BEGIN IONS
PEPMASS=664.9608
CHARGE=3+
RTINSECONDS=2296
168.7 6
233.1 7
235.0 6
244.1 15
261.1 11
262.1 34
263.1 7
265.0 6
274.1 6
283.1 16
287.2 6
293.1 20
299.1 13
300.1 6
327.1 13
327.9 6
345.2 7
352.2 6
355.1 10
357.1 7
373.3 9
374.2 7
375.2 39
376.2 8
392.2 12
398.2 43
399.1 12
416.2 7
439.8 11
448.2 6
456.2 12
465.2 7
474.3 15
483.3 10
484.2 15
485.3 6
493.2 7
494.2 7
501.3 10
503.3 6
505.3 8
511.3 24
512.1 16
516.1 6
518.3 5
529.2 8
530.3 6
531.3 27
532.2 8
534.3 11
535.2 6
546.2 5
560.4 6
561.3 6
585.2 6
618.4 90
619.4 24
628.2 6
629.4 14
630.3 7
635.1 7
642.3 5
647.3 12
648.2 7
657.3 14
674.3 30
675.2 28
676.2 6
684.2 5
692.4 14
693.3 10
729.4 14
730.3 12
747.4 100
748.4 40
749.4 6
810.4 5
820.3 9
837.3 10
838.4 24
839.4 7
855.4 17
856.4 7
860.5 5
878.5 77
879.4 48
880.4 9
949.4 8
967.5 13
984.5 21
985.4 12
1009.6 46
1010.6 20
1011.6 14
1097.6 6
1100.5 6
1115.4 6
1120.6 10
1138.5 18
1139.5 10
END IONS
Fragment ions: 262.1: y2, 375.2: y3, 474.3: y4, 531.3: y5, 618.4: y6, 747.4: y7, 878.5: y8, 439.8: y8^2+, 1009.6: y9, 505.3: y9^2+, 1138.5: y10, 416.2: b4, 529.2: b5, 692.4: b6, 855.4: b7, 984.5: b8, 1115.4: b9, 729.4: y7-H2O, 1120.6: y10-H2O, 283.1: b3-H2O, 398.2: b4-H2O, 511.3: b5-H2O, 674.3: b6-H2O, 501.3: a5, 376.2: y3 13C, 532.2: y5 13C, 619.4: y6 13C, 748.4: y7 13C, 856.4: b7 13C, 879.4: y8 13C, 985.4: b8 13C, 1010.6: y9 13C, 1139.5: y10 13C
ID: EGNDLYYEMMESGVIDK
Est. probability: 90%
PTMs: none; Mass error: +5.7 ppm; Cleavages seen: 12 of 16; Observed mass: 1991.861 Da; Stretches of unproven order: E1-D4, D16-K17

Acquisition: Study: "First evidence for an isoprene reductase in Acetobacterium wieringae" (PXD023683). Sample conditions: organism: enrichment culture (Acetobacterium wieringae and Comamonas sp.); material: cells; medium: H2/bicarbonate minimal medium; treatment: no isoprene; time: 10 days. enzyme=trypsin. Instrument: Orbitrap Fusion Lumos (fragmentation by HCD). Fragment m/z values are accurate only to about 0.5.